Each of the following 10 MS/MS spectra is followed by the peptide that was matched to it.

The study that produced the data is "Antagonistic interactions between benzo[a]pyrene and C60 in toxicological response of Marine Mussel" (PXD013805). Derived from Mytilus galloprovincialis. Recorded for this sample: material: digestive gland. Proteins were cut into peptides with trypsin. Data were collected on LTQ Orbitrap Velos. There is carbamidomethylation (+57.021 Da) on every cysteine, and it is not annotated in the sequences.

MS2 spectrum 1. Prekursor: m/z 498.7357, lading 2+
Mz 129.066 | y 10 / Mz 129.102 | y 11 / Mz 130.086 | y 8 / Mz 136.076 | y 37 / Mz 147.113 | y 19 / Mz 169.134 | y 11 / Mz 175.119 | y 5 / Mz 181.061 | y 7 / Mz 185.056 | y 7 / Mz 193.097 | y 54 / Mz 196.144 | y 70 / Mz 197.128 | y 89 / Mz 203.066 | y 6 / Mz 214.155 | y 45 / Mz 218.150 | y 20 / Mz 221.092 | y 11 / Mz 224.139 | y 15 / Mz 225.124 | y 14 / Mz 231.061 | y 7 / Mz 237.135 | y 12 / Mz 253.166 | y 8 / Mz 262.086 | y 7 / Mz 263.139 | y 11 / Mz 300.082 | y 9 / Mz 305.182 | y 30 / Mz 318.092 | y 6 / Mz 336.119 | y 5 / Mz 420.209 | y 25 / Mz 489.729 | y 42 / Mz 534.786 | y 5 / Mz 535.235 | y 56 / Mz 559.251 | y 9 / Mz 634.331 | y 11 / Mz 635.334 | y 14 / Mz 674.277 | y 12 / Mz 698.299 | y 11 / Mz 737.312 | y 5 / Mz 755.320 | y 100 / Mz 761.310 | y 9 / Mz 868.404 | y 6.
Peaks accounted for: 129.102 [y1-H2O]; 130.086 [y1-NH3]; 136.076 [immonium Y]; 147.113 [y1]; 185.056 [internal-DS-H2O]; 193.097 [internal-GY-CO]; 203.066 [internal-DS]; 214.155 [a2]; 218.150 [y2]; 221.092 [internal-GY]; 224.139 [b2-H2O]; 225.124 [b2-NH3]; 231.061 [internal-DD]; 300.082 [internal-DDS-H2O]; 305.182 [y3]; 318.092 [internal-DDS]; 336.119 [internal-GYD]; 420.209 [y4]; 489.729 [precursor-H2O++]; 535.235 [y5]; 559.251 [b5-H2O]; 674.277 [b6-H2O]; 698.299 [y6]; 737.312 [y7-H2O]; 755.320 [y7]; 761.310 [b7-H2O]; 868.404 [y8]
Peptide: QIGYDDSAK
Certainty: confident
Mods: none
Mass error: +0.9 ppm

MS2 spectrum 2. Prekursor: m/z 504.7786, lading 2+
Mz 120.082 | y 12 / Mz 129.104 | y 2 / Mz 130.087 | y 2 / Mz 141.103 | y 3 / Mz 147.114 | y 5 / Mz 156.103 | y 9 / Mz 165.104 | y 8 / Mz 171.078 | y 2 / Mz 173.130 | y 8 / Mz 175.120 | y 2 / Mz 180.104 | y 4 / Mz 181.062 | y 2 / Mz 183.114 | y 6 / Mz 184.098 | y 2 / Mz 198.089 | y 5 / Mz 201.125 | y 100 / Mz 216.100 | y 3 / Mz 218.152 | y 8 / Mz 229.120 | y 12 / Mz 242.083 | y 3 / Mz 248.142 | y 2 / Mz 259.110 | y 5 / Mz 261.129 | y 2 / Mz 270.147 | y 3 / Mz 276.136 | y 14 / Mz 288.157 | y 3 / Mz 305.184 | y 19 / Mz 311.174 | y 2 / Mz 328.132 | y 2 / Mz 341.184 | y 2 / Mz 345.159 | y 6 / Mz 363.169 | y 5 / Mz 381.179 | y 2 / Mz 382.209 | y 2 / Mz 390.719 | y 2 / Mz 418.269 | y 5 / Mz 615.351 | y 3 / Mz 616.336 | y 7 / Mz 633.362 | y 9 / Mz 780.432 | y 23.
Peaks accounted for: 120.082 [immonium F]; 129.104 [y1-H2O]; 130.087 [y1-NH3]; 147.114 [y1]; 198.089 [internal-QS-H2O]; 201.125 [a2]; 216.100 [internal-QS]; 218.152 [y2]; 229.120 [b2]; 248.142 [internal-FQ-CO]; 276.136 [internal-FQ]; 288.157 [y3-NH3]; 305.184 [y3]; 345.159 [internal-FQS-H2O]; 363.169 [internal-FQS]; 382.209 [y7-NH3++]; 390.719 [y7++]; 418.269 [y4]; 615.351 [y6-H2O]; 616.336 [y6-NH3]; 633.362 [y6]; 780.432 [y7]
Peptide: DIFQSISAK
Certainty: confident
Mods: none
Mass error: +13.8 ppm

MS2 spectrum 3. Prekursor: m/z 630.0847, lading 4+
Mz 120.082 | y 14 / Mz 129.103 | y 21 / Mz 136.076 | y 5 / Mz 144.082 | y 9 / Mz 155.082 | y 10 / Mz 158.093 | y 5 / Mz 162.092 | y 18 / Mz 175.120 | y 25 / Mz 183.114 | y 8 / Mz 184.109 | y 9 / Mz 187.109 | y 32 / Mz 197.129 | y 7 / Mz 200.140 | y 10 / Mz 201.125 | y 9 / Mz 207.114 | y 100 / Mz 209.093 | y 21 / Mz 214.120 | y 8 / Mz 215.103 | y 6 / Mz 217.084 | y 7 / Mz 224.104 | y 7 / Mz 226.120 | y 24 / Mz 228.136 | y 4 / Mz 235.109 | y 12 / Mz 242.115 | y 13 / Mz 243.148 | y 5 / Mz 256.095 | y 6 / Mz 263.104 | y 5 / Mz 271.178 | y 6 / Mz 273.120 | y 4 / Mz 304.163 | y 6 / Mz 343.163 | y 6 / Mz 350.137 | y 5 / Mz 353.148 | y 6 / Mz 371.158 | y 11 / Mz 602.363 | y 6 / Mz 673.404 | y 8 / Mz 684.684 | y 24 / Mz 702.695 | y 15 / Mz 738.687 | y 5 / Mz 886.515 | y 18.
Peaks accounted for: 120.082 [immonium F]; 158.093 [y1-NH3]; 175.120 [y1]; 207.114 [a2]; 214.120 [internal-GGV]; 224.104 [internal-PGS-H2O]; 228.136 [internal-GVA]; 235.109 [b2]; 242.115 [internal-PGS]; 243.148 [internal-KGG]; 271.178 [y2-NH3]; 273.120 [internal-AGGS]; 350.137 [b3]; 371.158 [internal-PGSE]; 602.363 [y6]; 673.404 [y7]; 886.515 [y10]
Peptide: SFDVNKPGSEVDDLKGGVAGGSILR
Certainty: probable
Mods: none
Mass error: +9.0 ppm

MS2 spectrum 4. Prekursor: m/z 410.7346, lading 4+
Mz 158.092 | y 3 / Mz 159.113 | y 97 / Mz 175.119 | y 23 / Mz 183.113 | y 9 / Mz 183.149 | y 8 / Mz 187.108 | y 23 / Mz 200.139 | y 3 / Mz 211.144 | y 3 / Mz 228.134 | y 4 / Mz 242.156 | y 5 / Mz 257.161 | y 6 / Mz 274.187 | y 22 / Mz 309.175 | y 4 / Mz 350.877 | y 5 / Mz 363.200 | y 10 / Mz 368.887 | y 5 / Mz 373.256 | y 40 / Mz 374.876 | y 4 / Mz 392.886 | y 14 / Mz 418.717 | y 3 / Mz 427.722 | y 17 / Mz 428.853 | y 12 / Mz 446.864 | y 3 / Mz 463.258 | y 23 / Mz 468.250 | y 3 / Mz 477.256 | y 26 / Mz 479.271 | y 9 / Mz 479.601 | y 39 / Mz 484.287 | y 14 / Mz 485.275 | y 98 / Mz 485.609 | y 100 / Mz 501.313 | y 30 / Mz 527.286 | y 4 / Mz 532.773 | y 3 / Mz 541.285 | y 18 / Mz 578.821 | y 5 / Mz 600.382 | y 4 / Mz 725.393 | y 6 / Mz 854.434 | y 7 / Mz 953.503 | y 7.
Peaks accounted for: 158.092 [y1-NH3]; 159.113 [a2]; 175.119 [y1]; 183.149 [internal-PI-CO]; 187.108 [b2]; 200.139 [internal-VQ-CO]; 211.144 [internal-PI]; 228.134 [internal-VQ]; 257.161 [y2-NH3]; 274.187 [y2]; 363.200 [y9+++]; 373.256 [y3]; 484.287 [y4-NH3]; 485.275 [y12+++]; 485.609 [y12+++ M+1]; 501.313 [y4]; 600.382 [y5]; 725.393 [internal-PIRKDD]
Peptide: SVPIRKDDEVQVVR
Certainty: confident
Mods: none
Mass error: +2.4 ppm

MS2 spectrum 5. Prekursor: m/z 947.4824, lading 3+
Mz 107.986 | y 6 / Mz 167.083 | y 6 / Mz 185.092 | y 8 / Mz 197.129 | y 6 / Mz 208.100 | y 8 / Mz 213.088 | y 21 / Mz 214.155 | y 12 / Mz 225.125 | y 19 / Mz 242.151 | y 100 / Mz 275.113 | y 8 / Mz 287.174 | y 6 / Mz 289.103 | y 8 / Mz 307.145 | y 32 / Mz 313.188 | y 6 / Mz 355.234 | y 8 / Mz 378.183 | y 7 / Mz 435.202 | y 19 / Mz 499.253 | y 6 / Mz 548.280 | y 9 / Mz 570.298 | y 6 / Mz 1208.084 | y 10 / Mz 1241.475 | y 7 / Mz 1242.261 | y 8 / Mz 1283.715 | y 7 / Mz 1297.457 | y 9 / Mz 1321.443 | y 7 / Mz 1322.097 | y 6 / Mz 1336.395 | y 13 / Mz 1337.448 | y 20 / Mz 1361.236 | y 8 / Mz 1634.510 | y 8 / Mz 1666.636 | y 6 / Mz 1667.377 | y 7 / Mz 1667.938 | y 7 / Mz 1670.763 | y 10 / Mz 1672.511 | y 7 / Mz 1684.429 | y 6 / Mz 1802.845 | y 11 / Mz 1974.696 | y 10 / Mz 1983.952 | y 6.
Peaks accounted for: 185.092 [internal-PD-CO]; 213.088 [internal-PD]; 214.155 [a2]; 225.125 [b2-NH3]; 242.151 [b2]; 307.145 [y2]; 313.188 [internal-QIA]; 355.234 [b3]; 378.183 [y3]; 435.202 [y4]; 548.280 [y5]; 1208.084 [y24++]; 1983.952 [y19-H2O]
Peptide: IQIAPDSGGLPDRPCQLTGSAASIGACK
Certainty: probable
Mods: only the fixed ones
Mass error: +10.5 ppm

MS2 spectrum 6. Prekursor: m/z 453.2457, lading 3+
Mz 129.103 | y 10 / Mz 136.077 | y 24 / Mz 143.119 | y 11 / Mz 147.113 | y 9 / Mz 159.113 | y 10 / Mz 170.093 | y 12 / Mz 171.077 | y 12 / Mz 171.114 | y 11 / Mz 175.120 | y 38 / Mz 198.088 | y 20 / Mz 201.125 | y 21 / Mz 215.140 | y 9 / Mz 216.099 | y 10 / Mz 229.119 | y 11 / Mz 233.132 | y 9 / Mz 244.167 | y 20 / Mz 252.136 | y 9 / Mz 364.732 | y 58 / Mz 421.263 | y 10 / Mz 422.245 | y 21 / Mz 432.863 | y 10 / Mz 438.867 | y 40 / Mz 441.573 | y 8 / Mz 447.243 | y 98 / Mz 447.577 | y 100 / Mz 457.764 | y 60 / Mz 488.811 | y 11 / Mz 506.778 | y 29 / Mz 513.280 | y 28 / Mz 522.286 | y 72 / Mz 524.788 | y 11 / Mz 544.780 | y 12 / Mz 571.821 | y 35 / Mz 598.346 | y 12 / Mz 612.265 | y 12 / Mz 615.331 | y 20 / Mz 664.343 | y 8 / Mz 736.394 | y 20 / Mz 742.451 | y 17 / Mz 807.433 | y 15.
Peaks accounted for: 143.119 [internal-GL-CO]; 171.114 [internal-GL]; 175.120 [y1]; 198.088 [b2-H2O]; 201.125 [internal-VE-CO]; 216.099 [b2]; 229.119 [internal-VE]; 364.732 [y6++]; 422.245 [y7++]; 447.243 [precursor-H2O+++]; 447.577 [precursor-H2O+++ M+1]; 457.764 [y8++]; 513.280 [y9-H2O++]; 522.286 [y9++]; 571.821 [y10++]; 598.346 [y5-NH3]; 612.265 [b6-H2O]; 615.331 [y11++]
Peptide: QSVEADINGLRR
Certainty: confident
Mods: none
Mass error: +3.2 ppm

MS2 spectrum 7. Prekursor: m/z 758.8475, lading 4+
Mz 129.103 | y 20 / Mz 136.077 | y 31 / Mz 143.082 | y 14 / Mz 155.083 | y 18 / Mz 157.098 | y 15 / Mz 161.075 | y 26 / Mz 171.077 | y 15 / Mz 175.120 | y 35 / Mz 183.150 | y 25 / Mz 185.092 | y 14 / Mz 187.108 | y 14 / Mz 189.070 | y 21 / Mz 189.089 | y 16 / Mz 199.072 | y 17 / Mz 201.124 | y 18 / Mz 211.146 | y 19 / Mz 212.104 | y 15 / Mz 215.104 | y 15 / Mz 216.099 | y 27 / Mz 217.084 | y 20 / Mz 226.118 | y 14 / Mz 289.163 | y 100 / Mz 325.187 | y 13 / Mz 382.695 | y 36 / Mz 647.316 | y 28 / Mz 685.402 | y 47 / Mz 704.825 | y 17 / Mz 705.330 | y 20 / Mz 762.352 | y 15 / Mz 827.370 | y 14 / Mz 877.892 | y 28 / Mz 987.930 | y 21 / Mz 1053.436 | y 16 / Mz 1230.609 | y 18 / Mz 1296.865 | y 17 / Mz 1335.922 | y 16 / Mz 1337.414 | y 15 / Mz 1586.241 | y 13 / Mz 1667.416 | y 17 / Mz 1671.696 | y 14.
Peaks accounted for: 136.077 [immonium Y]; 143.082 [b2]; 175.120 [y1]; 212.104 [b3-H2O]; 289.163 [y2]; 382.695 [y6++]; 647.316 [y11++]; 704.825 [y12++]; 705.330 [y12++ M+1]
Peptide: AASEGPMKGVMGYTEDDVVSEDFRGDNR
Certainty: probable
Mods: none
Mass error: +10.6 ppm

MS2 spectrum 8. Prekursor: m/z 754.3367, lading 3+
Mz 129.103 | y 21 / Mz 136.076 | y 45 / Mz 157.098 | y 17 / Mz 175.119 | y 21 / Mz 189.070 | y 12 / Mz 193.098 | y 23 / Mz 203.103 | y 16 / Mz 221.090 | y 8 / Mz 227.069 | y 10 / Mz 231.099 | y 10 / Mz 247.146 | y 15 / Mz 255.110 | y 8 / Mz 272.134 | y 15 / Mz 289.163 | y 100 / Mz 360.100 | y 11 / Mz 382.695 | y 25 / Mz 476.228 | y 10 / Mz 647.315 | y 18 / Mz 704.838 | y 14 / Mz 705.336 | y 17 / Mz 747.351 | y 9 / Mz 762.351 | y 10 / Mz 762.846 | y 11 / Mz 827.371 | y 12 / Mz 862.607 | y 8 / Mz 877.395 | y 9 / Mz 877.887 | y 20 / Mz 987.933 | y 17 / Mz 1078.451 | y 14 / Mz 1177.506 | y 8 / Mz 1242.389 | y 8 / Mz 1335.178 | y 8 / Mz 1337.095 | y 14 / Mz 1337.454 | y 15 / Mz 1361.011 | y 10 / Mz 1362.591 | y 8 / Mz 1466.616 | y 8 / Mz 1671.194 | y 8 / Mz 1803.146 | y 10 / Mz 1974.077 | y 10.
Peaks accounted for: 129.103 [a2]; 136.076 [immonium Y]; 157.098 [b2]; 175.119 [y1]; 189.070 [internal-MG]; 203.103 [internal-TE-CO]; 231.099 [internal-TE]; 272.134 [y2-NH3]; 289.163 [y2]; 382.695 [y6++]; 476.228 [internal-DFRG]; 647.315 [y11++]; 704.838 [y12++]; 705.336 [y12++ M+1]; 747.351 [y6-NH3]; 762.351 [y13++]; 762.846 [y13++ M+1]; 877.395 [y15++]; 1078.451 [y9-NH3]
Peptide: GVMGYTEDDVVSEDFRGDNR
Certainty: probable
Mods: none
Mass error: +8.0 ppm

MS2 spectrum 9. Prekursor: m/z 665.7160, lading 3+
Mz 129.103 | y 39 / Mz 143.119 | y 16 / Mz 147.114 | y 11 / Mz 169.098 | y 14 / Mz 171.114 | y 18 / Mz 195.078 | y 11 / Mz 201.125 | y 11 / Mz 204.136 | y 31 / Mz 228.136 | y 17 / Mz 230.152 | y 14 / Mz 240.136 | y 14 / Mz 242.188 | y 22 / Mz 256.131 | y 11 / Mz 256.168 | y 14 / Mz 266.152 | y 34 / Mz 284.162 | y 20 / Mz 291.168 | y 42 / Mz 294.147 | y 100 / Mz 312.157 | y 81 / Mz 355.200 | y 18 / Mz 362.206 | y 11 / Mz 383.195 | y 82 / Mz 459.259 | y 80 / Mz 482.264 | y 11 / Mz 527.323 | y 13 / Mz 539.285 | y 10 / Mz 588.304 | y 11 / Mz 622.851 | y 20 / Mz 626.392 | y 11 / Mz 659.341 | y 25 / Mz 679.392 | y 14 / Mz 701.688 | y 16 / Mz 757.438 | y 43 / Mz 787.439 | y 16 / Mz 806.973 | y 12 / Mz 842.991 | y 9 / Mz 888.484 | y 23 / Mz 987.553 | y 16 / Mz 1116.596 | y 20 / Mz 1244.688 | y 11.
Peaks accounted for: 129.103 [y1-H2O]; 143.119 [internal-VA-CO]; 147.114 [y1]; 169.098 [internal-PA]; 171.114 [internal-VA]; 195.078 [b2-H2O]; 201.125 [internal-TV]; 204.136 [y2]; 228.136 [internal-AVG]; 230.152 [internal-TK]; 242.188 [internal-IK]; 256.131 [internal-PAS]; 256.168 [internal-VGV]; 284.162 [a3]; 291.168 [y3]; 294.147 [b3-H2O]; 312.157 [b3]; 355.200 [a4]; 362.206 [y4]; 383.195 [b4]; 459.259 [y5]; 482.264 [b5]; 539.285 [b6]; 588.304 [y6]; 622.851 [y12++]; 659.341 [y7]; 679.392 [y13++]; 757.438 [y15++]; 787.439 [y8]; 806.973 [y16++]; 888.484 [y9]; 987.553 [y10]; 1116.596 [y11]; 1244.688 [y12]
Peptide: (pyro)-QTVAVGVIKEVTKAEPASGK
Certainty: confident
Mods: cyclisation to pyroglutamate on the N-terminus
Mass error: +10.7 ppm

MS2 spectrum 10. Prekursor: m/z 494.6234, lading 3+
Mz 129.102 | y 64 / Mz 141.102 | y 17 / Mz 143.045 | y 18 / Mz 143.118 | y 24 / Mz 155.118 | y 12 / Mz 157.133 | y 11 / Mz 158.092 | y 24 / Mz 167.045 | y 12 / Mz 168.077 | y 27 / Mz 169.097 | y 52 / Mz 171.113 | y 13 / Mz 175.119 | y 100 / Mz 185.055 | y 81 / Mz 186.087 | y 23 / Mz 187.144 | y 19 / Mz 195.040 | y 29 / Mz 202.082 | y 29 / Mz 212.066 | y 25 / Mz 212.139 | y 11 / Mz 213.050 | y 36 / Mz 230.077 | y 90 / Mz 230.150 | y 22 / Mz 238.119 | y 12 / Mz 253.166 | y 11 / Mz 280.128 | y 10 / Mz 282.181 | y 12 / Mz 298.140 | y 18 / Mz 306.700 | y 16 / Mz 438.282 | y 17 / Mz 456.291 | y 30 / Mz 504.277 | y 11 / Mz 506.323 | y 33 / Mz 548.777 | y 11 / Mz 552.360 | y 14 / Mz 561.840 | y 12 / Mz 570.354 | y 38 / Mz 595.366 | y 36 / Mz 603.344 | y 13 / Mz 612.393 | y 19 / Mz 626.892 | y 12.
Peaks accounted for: 141.102 [internal-PA-CO]; 143.118 [internal-GI-CO]; 158.092 [y1-NH3]; 169.097 [internal-PA]; 171.113 [internal-GI]; 175.119 [y1]; 186.087 [internal-QG]; 202.082 [a2]; 212.066 [b2-H2O]; 212.139 [internal-TK-H2O]; 213.050 [b2-NH3]; 230.077 [b2]; 230.150 [internal-TK]; 282.181 [internal-PAI]; 306.700 [y5++]; 438.282 [internal-PAIR]; 506.323 [y9++]; 561.840 [y10-NH3++]; 570.354 [y10++]; 595.366 [y5-NH3]; 612.393 [y5]; 626.892 [y11++]
Peptide: DNIQGITKPAIRR
Certainty: probable
Mods: none
Mass error: +0.6 ppm